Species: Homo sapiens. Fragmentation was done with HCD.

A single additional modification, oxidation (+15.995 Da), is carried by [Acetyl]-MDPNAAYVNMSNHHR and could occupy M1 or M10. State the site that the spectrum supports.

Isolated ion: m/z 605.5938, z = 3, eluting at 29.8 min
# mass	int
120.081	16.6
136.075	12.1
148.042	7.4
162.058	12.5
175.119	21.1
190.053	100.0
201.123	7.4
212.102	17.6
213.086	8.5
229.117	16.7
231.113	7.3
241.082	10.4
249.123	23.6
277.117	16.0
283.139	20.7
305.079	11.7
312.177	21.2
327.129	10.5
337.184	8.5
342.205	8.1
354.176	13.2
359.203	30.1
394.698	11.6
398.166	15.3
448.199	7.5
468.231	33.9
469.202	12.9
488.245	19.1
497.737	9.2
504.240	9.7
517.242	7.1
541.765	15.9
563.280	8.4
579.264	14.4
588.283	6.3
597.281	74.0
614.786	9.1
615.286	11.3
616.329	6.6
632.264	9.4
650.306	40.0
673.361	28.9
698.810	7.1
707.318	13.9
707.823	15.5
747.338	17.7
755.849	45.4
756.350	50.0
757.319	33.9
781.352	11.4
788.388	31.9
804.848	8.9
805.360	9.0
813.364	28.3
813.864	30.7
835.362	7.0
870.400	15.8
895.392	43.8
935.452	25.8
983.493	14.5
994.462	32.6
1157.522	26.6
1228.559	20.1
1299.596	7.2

b1 at 190.053, y13^2+ at 755.849 and y7 at 895.392 will fit M1 but will not fit M10. The modification sits at M1, so the peptide is [Acetyl]-M[Oxidation]DPNAAYVNMSNHHR.

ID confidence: 0.99
Peaks accounted for: y1 +R (175.119) | y2 +H (312.177) | y4 +NH (563.280) | y5 +S (650.306) | y6 +M (781.352) | y7 +N (895.392) | y7^2+ (448.199) | y8 +V (994.462) | y8^2+ (497.737) | y9 +Y (1157.522) | y9^2+ (579.264) | y10 +A (1228.559) | y10^2+ (614.786) | y11 +A (1299.596) | y12^2+ +N (707.318) | y13^2+ +P (755.849) | y14^2+ +D (813.364) | b1 +[Acetyl]-M[Oxidation] (190.053) | b2 +D (305.079) | y12-NH3^2+ (698.810) | y13-NH3^2+ (747.338) | y14-NH3^2+ (804.848) | b2-CH4SO (241.082) | a1 (162.058) | internal-PN (212.102) | internal-DP (213.086) | internal-PNA (283.139) | internal-DPN (327.129) | internal-PNAA (354.176) | internal-DPNA (398.166) | internal-PNAAY (517.242) | immonium Y (136.075) | y10^2+ iso1 (615.286) | y12^2+ iso1 (707.823) | y13^2+ iso1 (756.350) | y14^2+ iso1 (813.864)